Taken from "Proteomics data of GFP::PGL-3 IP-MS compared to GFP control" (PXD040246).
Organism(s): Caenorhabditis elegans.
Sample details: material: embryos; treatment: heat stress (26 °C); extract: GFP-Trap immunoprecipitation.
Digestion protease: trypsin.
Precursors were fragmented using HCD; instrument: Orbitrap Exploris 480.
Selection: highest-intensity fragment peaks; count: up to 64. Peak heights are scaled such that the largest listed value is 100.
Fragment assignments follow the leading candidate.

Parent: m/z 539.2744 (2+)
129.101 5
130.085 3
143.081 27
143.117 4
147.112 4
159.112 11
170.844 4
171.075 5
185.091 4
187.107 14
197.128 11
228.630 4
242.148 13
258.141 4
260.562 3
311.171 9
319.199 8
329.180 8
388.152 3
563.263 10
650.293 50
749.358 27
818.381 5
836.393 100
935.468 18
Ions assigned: 129.10 (y1-18) | 130.09 (y1-17) | 143.08 (b2) | 147.11 (y1) | 159.11 (internal VS-28) | 187.11 (internal VS) | 242.15 (b3) | 258.14 (internal AVS) | 311.17 (b4-18) | 319.20 (y3) | 329.18 (b4) | 563.26 (y5) | 650.29 (y6) | 749.36 (y7) | 818.38 (y8-18) | 836.39 (y8) | 935.47 (y9)
Likeliest peptide: AAVSVSDETAK (prob. 0.99)
Modified residues: none
Chemical formula: C44H76N12O19
Precursor error: -0.7 ppm
Explained intensity: 89%
Bond coverage: 7 of 10
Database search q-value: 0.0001
Protein match: AN1-type domain-containing protein (mstr-1, Q19723)
Protein positions: 77-87
Protein's organism: Caenorhabditis elegans
Neutral mass: 1076.534 Da
Order not shown by the fragments: D7-E8, T9-A10